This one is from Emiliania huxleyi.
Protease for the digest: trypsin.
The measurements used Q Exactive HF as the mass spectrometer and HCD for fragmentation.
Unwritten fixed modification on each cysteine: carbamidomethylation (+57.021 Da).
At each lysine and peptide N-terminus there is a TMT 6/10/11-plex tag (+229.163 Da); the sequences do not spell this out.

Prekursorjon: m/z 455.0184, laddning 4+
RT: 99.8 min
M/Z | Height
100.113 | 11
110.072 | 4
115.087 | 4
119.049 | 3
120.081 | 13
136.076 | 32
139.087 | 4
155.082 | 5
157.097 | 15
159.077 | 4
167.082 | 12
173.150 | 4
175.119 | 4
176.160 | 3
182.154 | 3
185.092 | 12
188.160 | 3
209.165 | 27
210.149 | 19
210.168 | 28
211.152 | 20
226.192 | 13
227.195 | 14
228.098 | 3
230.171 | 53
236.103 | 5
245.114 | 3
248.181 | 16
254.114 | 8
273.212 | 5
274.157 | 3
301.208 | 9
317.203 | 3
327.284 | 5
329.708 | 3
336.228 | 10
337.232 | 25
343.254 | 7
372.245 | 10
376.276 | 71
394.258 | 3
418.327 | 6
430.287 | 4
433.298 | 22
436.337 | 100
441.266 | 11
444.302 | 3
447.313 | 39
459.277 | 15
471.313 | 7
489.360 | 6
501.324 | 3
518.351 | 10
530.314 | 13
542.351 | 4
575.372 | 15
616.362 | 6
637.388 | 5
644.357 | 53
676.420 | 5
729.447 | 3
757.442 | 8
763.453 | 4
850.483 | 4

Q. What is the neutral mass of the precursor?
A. It is 1816.044 Da, since (m/z − 1.00728) × 4 gives that value.

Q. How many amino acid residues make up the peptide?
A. It contains 15 residues.

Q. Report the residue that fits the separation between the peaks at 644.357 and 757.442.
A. The gap amounts to 113.085; the matching residue is leucine or isoleucine (L/I) at residue mass 113.084.

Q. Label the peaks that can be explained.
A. 376.276: y1 +K, 447.313: y2 +A, 518.351: y3 +A, 575.372: y4 +G, 676.420: y5 +T, 763.453: y6 +S, 850.483: y7 +S, 301.208: b1 +A, 372.245: b2 +A, 459.277: b3 +S, 530.314: b4 +A, 644.357: b5 +N, 757.442: b6 +I, 430.287: y2-NH3, 501.324: y3-NH3, 329.708: y5-H2O++, 441.266: b3-H2O, 273.212: a1, 616.362: a5, 729.447: a6, 230.171: whole tag

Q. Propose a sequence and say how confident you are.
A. AASANIIPSSTGAAK (confidence 99%)

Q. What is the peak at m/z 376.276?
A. m/z 376.276 is y1: the last residue (K), charge 1+.

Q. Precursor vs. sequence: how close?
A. A theoretical m/z of 455.0188 puts the error at -0.8 ppm.

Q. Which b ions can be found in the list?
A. b1, b2, b3, b4, b5 and b6.

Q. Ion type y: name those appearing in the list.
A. y1, y2, y3, y4, y5, y6 and y7.